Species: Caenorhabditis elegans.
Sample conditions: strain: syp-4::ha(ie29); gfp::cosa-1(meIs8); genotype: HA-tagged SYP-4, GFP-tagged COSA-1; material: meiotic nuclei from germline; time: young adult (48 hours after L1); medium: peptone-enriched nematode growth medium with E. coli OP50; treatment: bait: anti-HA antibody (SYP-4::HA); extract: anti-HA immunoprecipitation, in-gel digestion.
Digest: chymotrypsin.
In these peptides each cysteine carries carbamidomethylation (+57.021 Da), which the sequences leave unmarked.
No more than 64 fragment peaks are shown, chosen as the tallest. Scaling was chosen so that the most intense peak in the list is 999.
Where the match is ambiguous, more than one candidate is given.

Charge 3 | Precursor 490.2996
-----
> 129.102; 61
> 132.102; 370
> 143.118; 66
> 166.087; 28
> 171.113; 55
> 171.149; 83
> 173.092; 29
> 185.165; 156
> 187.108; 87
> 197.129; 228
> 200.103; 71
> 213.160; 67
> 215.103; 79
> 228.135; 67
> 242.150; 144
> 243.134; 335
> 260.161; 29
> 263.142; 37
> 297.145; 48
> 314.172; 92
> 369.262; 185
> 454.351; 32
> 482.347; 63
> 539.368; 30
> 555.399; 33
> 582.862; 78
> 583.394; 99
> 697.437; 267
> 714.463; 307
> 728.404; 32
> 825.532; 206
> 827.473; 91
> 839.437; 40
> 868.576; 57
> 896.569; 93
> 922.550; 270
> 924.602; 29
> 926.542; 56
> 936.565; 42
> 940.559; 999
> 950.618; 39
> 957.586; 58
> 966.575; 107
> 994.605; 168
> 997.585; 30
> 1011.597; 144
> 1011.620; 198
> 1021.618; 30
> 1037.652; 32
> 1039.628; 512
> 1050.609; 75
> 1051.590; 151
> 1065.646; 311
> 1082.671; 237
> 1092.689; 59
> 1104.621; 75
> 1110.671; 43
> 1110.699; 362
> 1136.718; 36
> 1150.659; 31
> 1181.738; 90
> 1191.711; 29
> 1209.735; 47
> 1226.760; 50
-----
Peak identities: y_1 (132.102), y_2 (260.161), b_2 (213.160), b_3 (369.262), b_4 (482.347), b_5 (583.394), b_6 (697.437), b_7 (825.532), b_8 (940.559), b_9 (1039.628), b_11 (1209.735), y_2-H2O (242.150), y_2-NH3 (243.134), y_3-NH3 (314.172), b_8-H2O (922.550), b_9-H2O (1021.618), a_2 (185.165), a_4 (454.351), a_5 (555.399), a_11 (1181.738), internal VA-CO (143.118), internal VA (171.113), internal DV-CO (187.108), internal AQ (200.103), internal DV (215.103)
Peptide candidates:
1. IVRITNKDVVAQL, high
PTMs: none; Share of listed intensity explained: 54%; Protein's organism: Caenorhabditis elegans